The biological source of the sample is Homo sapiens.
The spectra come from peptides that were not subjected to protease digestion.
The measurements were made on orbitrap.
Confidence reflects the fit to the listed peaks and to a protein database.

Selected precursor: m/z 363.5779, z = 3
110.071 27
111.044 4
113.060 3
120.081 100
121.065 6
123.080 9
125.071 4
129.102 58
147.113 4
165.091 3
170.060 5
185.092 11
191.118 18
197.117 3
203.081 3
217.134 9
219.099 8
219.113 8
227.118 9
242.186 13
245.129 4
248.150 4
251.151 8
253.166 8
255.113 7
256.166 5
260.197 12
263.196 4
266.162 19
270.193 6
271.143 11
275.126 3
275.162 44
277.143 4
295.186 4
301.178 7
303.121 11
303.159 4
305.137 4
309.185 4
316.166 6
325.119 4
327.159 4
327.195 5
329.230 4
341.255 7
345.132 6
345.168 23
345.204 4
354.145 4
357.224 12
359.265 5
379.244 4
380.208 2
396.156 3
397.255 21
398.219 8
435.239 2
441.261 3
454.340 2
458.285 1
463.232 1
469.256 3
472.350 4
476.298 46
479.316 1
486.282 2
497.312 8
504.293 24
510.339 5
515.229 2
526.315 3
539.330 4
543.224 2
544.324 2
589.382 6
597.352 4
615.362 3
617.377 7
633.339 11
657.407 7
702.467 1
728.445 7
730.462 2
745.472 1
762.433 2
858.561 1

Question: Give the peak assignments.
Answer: y3 359.265, y4 472.350, b2 270.193, b3 357.224, b4 504.293, b5 617.377, b6 730.462, b7 858.561, b8 2+ 479.316, y3-H2O 341.255, y4-H2O 454.340, b2-NH3 253.166, b4-H2O 486.282, a3 329.230, a4 476.298, a5 589.382, a6 702.467, imm. F 120.081

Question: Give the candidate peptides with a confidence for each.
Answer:
1) IRSFLLKVL (confidence 0.99)
Further peaks fit a co-eluting peptide: DPFAFIHKI, 3+, precursor 363.20. Ions: y2 260.197, y3 397.255, y4 510.339, y5 657.407, y6 728.445